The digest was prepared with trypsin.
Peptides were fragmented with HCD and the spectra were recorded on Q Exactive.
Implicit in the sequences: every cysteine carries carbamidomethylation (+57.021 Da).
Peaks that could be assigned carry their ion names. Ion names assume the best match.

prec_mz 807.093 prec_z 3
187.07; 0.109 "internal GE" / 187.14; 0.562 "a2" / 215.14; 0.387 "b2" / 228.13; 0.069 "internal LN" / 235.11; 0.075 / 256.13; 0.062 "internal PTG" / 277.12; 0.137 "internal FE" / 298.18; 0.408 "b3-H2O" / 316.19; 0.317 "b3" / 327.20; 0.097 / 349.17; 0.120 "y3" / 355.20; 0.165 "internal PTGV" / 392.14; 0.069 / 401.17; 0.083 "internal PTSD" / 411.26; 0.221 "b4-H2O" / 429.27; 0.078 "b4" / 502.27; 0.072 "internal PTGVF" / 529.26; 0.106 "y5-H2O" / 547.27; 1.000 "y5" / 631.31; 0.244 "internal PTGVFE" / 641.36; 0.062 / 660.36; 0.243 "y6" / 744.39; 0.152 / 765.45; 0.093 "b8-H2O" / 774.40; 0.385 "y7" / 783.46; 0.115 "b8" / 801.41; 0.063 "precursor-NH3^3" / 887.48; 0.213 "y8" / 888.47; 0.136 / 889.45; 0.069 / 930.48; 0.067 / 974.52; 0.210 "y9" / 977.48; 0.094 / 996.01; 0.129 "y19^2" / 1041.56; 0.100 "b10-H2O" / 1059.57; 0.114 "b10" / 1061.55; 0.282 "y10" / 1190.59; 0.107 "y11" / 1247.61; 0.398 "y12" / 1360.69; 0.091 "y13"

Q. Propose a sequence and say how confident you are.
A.
1. TLTLPTGVFEIGESSLNLPTSDK | 99%

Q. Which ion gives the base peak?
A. The signal at m/z 547.27 corresponds to y5, namely the last 5 residues (PTSDK), charge 1+.

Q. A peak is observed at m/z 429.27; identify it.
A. m/z 429.27 = b4; the first 4 residues (TLTL), charge 1+.